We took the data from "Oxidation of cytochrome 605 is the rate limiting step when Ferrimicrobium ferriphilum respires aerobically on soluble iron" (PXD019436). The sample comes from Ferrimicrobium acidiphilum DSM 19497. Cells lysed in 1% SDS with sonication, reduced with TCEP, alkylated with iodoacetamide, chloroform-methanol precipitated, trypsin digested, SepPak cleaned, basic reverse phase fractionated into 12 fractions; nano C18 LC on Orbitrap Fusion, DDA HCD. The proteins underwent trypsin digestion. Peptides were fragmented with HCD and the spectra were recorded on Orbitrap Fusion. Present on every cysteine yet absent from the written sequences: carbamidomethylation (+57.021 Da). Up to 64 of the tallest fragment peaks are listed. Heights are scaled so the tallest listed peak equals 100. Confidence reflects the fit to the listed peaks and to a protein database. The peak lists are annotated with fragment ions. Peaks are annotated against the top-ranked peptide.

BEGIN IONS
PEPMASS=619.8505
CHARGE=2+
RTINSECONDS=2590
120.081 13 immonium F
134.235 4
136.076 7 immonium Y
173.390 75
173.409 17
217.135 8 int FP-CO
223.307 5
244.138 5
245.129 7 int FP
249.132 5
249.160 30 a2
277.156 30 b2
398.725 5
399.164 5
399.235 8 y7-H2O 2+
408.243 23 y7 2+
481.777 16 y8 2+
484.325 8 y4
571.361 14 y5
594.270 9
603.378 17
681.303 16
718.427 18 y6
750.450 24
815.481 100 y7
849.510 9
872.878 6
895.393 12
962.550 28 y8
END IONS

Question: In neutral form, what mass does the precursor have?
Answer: 1237.686 Da, calculated as (m/z − 1.00728) × 2.

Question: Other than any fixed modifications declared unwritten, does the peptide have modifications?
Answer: Negative.

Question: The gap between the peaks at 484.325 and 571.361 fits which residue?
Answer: The distance between the peaks is 87.036, which fits the residue mass of serine (S), 87.032.

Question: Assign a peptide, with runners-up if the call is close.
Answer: LYFPFSPVLR
Confidence in the match: 99%

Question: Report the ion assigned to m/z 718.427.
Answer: At m/z 718.427 the ion is y6, which denotes the last 6 residues (FSPVLR), charge 1+.

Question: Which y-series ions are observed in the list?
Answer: y4, y5, y6, y7 and y8.